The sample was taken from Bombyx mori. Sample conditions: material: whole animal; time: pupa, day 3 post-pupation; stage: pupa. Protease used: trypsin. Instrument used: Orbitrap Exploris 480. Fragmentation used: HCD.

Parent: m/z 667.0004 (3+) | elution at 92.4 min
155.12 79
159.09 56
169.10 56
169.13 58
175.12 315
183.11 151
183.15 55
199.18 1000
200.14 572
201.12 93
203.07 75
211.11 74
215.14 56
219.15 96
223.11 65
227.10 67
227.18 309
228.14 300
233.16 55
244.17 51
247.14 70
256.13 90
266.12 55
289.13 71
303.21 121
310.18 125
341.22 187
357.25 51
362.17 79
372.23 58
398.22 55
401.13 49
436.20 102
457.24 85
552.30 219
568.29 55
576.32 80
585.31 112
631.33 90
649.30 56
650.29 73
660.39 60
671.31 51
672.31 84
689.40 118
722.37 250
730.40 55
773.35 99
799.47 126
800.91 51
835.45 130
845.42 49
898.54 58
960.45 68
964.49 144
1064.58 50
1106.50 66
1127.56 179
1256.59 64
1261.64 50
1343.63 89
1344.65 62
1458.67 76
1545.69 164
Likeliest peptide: LINLSDSEYEIHQFYK
Probability: 0.99
Modified residues: none; Formula: C92H135N21O29; Cleavages seen: 13 of 15; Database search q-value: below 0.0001; Precursor neutral mass: 1997.979 Da; Residues the ladder does not order: Y15-K16
Peak identities:
mz,ion
183.11,internal LS-H2O
199.18,a2+
200.14,internal IN-CO
201.12,internal LS
203.07,internal SD
227.18,b2+
228.14,internal IN
310.18,y2+
341.22,b3+
457.24,y3+
568.29,y4-NH3+
585.31,y4+
672.31,y10++
722.37,y5+
773.35,y12++
835.45,y6+
845.42,b14++
964.49,y7+
1127.56,y8+
1256.59,y9+
1343.63,y10+
1458.67,y11+
1545.69,y12+